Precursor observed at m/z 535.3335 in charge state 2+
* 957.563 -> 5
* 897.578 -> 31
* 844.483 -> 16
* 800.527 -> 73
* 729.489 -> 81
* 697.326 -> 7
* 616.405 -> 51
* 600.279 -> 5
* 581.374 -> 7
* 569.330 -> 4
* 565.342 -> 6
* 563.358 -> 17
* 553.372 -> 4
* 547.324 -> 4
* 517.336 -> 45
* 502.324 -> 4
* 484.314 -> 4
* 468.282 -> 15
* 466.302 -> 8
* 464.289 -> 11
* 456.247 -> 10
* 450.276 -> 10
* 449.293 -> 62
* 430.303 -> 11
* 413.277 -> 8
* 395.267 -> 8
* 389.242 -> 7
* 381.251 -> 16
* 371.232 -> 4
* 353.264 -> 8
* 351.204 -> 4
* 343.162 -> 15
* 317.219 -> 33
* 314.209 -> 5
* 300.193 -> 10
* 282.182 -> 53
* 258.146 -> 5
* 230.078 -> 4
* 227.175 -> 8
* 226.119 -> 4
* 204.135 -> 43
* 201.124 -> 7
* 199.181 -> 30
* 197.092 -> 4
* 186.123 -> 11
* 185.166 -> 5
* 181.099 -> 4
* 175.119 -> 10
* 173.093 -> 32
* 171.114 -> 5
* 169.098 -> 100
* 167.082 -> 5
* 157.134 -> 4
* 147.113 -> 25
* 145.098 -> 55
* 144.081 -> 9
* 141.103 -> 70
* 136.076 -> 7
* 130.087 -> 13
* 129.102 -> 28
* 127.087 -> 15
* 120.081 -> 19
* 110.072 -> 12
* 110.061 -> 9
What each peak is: 147.113 y1+, 204.135 y2+, 317.219 y3+, 430.303 y4+, 517.336 y5+, 616.405 y6+, 729.489 y7+, 800.527 y8+, 897.578 y9+, 449.293 y9++, 173.093 b2+, 129.102 y1-H2O+, 130.087 y1-NH3+, 186.123 y2-H2O+, 300.193 y3-NH3+, 413.277 y4-NH3+, 145.098 a2+, 141.103 internal PA-CO, 169.098 internal PA, 171.114 internal LG, 201.124 internal SI, 282.182 internal PAL, 314.209 internal SIL, 371.232 internal ALVS, 381.251 internal PALV, 468.282 internal PALVS
Ranking:
#1 ATPALVSILGK (confidence 0.99)
Calculated mass: 1068.6543 Da
Precursor error: -1.7 ppm
Explained intensity: 74%
Bonds covered: 9 of 10
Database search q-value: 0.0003
Observed mass: 1068.652 Da
Residues the ladder does not order: A1-T2
Likely also present: LLNDLLIEK (2+), giving 227.175 b2+, 389.242 y3+, 456.247 b4+, 502.324 y4+, 569.330 b5+, 844.483 y7+, 957.563 y8+

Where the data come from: The sample was digested using trypsin. Fragmentation by HCD.